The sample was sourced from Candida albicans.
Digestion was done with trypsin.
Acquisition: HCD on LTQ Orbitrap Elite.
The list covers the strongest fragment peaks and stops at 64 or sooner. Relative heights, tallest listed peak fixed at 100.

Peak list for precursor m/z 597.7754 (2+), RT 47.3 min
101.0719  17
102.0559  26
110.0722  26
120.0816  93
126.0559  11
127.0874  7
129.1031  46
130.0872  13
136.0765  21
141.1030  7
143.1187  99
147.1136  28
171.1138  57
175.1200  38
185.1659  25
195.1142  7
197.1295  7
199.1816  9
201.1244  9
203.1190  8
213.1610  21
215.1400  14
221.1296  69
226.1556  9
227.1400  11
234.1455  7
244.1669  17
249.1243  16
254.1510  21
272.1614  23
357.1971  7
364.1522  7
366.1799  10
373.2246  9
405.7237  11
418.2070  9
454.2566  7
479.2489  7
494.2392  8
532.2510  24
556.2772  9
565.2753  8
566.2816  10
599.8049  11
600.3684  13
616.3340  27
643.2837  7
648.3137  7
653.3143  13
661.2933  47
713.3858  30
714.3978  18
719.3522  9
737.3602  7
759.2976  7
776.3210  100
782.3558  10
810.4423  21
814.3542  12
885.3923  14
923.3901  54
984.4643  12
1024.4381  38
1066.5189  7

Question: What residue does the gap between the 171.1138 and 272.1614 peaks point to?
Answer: For a gap of 101.0476, the match is threonine (T), with residue mass 101.0477.

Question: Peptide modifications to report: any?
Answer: No modification to report.

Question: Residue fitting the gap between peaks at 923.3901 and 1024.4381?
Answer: It works out to 101.0480, which fits threonine (T) (residue mass 101.0477).

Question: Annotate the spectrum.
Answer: 175.1200 (y1 +R) | 418.2070 (y3 +NE) | 532.2510 (y4 +N) | 661.2933 (y5 +E) | 776.3210 (y6 +D) | 923.3901 (y7 +F) | 1024.4381 (y8 +T) | 171.1138 (b2 +GL) | 272.1614 (b3 +T) | 643.2837 (y5-H2O) | 759.2976 (y6-NH3) | 254.1510 (b3-H2O) | 143.1187 (a2) | 244.1669 (a3) | 197.1295 (internal LT-H2O) | 215.1400 (internal LT) | 221.1296 (internal TF-CO) | 249.1243 (internal TF) | 364.1522 (internal TFD) | 102.0559 (E immonium) | 120.0816 (F immonium)

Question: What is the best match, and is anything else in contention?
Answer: GLTFDENNER (prob. 99%)
Apparently also in the isolation window: APTASQLQSPPPPPSSTK (3+, m/z 597.65): 147.1136 (y1) | 556.2772 (b6) | 616.3340 (y6) | 713.3858 (y7) | 810.4423 (y8)